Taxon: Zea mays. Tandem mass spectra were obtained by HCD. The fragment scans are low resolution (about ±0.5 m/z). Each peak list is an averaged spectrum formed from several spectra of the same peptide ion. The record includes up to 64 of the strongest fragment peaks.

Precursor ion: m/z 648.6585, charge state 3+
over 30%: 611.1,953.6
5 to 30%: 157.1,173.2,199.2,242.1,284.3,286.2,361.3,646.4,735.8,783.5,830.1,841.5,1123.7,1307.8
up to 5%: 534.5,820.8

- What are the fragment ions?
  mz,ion
361.3,y2
646.4,y5
783.5,y6
953.6,y8
1123.7,y10
611.1,y11^2
1307.8,y12
735.8,y13^2
830.1,y15^2
286.2,b3
157.1,y1-18

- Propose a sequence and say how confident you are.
  GEVTSYSPGLLGHDAVWR
Chance of being right: 99%

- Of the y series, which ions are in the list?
  y2, y5, y6, y8, y10, y11, y12, y13 and y15.